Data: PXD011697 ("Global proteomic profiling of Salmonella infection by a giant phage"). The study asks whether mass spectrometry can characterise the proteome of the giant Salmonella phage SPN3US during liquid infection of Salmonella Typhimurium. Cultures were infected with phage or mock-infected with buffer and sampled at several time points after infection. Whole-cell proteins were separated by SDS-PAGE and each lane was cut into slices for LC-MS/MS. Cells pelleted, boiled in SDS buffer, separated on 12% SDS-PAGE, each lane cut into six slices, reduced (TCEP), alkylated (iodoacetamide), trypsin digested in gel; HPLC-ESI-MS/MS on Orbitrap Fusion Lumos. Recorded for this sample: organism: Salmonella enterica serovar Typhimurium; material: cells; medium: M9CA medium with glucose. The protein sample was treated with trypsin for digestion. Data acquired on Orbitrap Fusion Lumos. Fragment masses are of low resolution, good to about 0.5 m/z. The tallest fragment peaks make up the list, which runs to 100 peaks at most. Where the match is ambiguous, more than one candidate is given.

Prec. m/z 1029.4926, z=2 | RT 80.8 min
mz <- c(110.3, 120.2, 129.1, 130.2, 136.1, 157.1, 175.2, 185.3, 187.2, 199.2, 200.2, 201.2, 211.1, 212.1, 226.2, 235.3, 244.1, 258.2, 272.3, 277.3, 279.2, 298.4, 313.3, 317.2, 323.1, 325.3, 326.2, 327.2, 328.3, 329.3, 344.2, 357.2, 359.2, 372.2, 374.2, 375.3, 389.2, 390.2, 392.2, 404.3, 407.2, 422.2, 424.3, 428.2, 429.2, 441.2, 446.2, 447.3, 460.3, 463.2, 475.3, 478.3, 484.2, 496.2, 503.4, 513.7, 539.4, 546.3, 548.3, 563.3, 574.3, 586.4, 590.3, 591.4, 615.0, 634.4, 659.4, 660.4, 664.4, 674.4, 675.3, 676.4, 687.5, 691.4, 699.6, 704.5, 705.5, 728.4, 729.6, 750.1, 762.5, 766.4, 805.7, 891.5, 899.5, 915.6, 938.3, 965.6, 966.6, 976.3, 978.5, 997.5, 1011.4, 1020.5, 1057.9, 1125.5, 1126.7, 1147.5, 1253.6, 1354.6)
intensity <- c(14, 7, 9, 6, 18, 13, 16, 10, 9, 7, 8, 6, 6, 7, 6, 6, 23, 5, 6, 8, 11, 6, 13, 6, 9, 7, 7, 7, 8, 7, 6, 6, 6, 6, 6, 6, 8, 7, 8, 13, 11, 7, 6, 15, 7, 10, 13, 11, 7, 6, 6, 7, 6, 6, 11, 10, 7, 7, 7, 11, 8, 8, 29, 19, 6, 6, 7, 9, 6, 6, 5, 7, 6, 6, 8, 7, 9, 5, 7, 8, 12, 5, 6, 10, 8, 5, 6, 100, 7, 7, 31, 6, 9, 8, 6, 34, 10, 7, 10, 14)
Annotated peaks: 175.2 y1 +R, 317.2 y3 +AA, 404.3 y4 +S, 503.4 y5 +V, 590.3 y6 +S, 705.5 y7 +D, 762.5 y8 +G, 891.5 y9 +E, 446.2 y9++, 978.5 y10 +S, 1125.5 y11 +F, 1253.6 y12 +Q, 1354.6 y13 +T, 185.3 b2 +AL, 313.3 b3 +Q, 428.2 b4 +D, 591.4 b5 +Y, 704.5 b6 +L, 574.3 b5-NH3, 915.6 b8-H2O, 676.4 a6, 157.1 a2 or y1-H2O, 563.3 y11++ or a5, 1020.5 prec-H2O++, 120.2 imm(F), 136.1 imm(Y), 1126.7 y11 13C
Suggested sequence: ALQDYLTQFSEGDSVSAAR
How sure: 99%
Competing matches: none
PTMs: none | Precursor error: +0.2 ppm | Share of listed intensity explained: 37% | Cleavages seen: 16 of 18 | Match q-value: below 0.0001